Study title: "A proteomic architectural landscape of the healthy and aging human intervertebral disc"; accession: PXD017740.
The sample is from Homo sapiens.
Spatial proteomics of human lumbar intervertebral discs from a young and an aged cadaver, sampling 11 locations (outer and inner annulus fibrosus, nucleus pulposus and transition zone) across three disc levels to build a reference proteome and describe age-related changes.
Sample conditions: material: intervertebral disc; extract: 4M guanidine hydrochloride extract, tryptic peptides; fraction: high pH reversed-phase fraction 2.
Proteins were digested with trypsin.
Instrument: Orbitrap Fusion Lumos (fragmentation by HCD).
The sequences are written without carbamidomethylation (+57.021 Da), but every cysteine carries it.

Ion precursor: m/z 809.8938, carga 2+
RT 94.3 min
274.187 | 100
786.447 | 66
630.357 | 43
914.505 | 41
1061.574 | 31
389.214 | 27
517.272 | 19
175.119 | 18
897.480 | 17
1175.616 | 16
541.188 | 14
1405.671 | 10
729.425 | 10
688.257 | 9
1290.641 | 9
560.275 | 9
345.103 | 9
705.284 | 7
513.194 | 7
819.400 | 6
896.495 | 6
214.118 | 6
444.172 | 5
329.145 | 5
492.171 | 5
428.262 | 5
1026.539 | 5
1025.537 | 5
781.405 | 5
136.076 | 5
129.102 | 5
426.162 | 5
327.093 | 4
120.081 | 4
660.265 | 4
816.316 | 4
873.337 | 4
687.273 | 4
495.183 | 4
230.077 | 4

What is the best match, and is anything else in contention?
GGVN[Deamidated]DNFQGVLQN[Deamidated]VR
Certainty: near certain, 99%

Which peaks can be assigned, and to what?
y2 at 274.187, y7 at 786.447, y5 at 630.357, y8 at 914.505, y9 at 1061.574, y3 at 389.214, y4 at 517.272, y1 at 175.119, y8-NH3 at 897.480, y10 at 1175.616, b6-NH3 at 541.188, y12 at 1405.671, y6 at 729.425, b7-NH3 at 688.257, y11 at 1290.641, N[Deamidated]DN internal at 345.103, b7 at 705.284, b3 at 214.118, b5 at 444.172, b4 at 329.145, N[Deamidated]DNF internal at 492.171, b5-H2O at 426.162, imm. F at 120.081, b8-NH3 at 816.316, b9-NH3 at 873.337, b7-H2O at 687.273, DN internal at 230.077